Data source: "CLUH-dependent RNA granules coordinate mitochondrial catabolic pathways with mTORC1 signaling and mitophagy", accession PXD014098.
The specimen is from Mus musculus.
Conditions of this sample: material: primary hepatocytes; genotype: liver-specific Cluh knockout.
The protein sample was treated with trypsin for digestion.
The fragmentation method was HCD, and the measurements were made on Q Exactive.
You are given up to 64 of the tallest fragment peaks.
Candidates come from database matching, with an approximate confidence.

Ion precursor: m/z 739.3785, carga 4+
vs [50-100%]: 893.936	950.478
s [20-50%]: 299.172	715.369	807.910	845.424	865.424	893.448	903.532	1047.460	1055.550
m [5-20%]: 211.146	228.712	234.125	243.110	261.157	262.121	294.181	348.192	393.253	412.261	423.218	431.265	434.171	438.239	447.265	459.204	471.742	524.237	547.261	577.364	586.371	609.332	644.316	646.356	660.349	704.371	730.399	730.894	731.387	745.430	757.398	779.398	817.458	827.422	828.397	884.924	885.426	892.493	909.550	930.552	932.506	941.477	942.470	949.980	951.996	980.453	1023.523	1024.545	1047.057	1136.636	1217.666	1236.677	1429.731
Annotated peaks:
y2 +NK: 261.157
y4 +GL: 431.265
y11: 1217.666
y11++: 609.332
y13 +PD: 1429.731
y13++: 715.369
y15++ +GA: 779.398
y16++ +G: 807.910
y17++ +N(deam): 865.424
y18++ +G: 893.936
y19++ +I: 950.478
b3 +GQI: 299.172
b4 +L: 412.261
b6 +TM(ox): 660.349
b7 +A: 731.387
b8 +N: 845.424
b9 +P: 942.470
b10 +I: 1055.550
y18-H2O++: 884.924
y18-NH3++: 885.426
y19-H2O++: 941.477
b8-H2O: 827.422
b8-NH3: 828.397
int PI: 211.146
int TM(ox)AN: 434.171
Likeliest peptide: GQILTM(ox)ANPIIGN(deam)GGAPDTTARDELGLNK
Match confidence: high
Elemental formula: C124H208N36O45S; Monoisotopic mass: 2953.4815 Da; Intensity explained: 57%; Backbone bonds with an ion: 15 of 28; Protein match: Carbamoyl-phosphate synthase [ammonia], mitochondrial (Cps1, Q8C196); Location: 91-119; Protein's organism: Mus musculus; Precursor neutral mass: 2953.485 Da